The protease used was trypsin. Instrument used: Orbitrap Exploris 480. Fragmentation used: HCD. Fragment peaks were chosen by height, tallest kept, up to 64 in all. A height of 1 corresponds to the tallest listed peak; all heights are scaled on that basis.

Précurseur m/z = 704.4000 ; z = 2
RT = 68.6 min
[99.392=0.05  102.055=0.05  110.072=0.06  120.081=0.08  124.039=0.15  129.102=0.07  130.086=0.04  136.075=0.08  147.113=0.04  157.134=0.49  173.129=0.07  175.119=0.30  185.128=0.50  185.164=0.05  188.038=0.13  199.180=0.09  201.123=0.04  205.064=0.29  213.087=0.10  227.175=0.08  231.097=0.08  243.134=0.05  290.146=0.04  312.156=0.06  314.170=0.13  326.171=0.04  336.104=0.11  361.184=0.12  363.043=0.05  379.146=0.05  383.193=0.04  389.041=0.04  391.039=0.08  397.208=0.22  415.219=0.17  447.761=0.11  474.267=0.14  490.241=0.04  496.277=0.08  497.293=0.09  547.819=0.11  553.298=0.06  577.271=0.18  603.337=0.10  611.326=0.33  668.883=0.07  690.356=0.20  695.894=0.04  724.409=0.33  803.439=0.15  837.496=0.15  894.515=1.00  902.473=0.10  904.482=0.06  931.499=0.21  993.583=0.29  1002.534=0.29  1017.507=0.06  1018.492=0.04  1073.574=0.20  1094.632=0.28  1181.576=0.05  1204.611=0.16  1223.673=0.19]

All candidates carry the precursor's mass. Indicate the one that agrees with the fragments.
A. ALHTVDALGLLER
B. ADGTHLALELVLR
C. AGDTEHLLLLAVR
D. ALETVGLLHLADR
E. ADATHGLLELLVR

Final answer: D, ALETVGLLHLADR.

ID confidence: 99%
Fragment annotation: imm(E) = 102.055, imm(H) = 110.072, a2 = 157.134, internal TV-CO = 173.129, y1 = 175.119, b2 = 185.128, internal LL-CO = 199.180, internal TV = 201.123, internal ET-H2O = 213.087, internal LL = 227.175, internal ET = 231.097, internal LE = 243.134, y2 = 290.146, b3 = 314.170, y3 = 361.184, b4-H2O = 397.208, b4 = 415.219, y8++ = 447.761, y4 = 474.267, b5-H2O = 496.277, y9++ = 497.293, y10++ = 547.819, b6-H2O = 553.298, y11-H2O++ = 603.337, y5 = 611.326, y12++ = 668.883, p-NH3++ = 695.894, y6 = 724.409, y7 = 837.496, y8 = 894.515, y9 = 993.583, y10 = 1094.632, y11 = 1223.673